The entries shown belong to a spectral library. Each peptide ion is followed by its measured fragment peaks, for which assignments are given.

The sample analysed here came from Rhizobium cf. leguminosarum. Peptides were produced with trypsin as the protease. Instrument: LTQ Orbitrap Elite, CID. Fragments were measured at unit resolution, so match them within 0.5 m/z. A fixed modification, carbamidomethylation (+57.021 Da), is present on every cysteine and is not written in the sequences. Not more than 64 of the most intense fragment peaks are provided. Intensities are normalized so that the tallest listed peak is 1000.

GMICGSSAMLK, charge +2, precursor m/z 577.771
184.98=48
188.84=44
212.92=46
256.97=55
260.00=60
273.92=35
302.00=98 b3
319.02=51
391.14=38 y3
410.25=34
412.10=35
427.10=81 y8^2
428.18=61
434.03=36
458.16=73
462.15=168 b4 or y4
466.19=52
471.66=46
483.67=1000 y9^2
484.10=298
484.73=39
496.20=53
496.71=41
506.12=79
506.62=86
519.19=46 b5
524.18=48
533.18=42
541.17=51
542.07=39
542.51=43
549.18=141 y5
559.21=69
560.27=151
560.83=122
568.70=354 precursor-18^2
569.19=175
595.20=69
606.18=46 b6
636.21=70 y6
666.27=70
693.34=465 y7
694.29=121 y7 M+1
697.35=155
726.21=41
758.37=40
758.78=63
807.39=96
808.38=38
812.40=111
841.28=36
853.37=706 y8
854.36=149 y8 M+1
877.38=38 b9-18
895.36=74 b9
942.37=368
943.44=75
966.53=132 y9
967.51=49 y9 M+1
986.60=37
991.45=34
992.56=34
1008.39=87 b10
1009.48=38 b10 M+1
Probability correct: 99%

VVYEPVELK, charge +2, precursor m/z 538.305
170.92=93 a2
198.93=156 b2
202.93=17
250.98=124
251.89=13
260.07=19
278.93=58
293.02=26 y5^2
316.93=19
331.95=46
333.08=24
359.17=14
362.10=32 b3
399.08=913
399.51=311
400.18=17
417.01=15
419.90=14
427.11=18
430.20=16
437.18=17
439.09=139 y7^2
439.51=52
444.18=13
445.06=49
463.24=23 a4
472.18=26
480.02=15
480.52=21
488.80=19
491.10=67 b4
501.25=26
502.24=19
519.76=16
520.05=22
520.46=13
528.99=59
529.63=83
574.02=13
585.23=143 y5
586.34=42 y5 M+1
630.28=107
631.29=41
676.69=13
700.28=33
714.28=104 y6
715.31=37 y6 M+1
716.20=29
743.34=51
744.39=31
797.35=289
798.33=78
816.39=26 b7
848.44=15
872.39=37
873.54=15
876.64=14
877.40=1000 y7
878.37=326 y7 M+1
879.19=18
928.22=19
929.61=23
976.49=16
977.54=18
Probability correct: 99%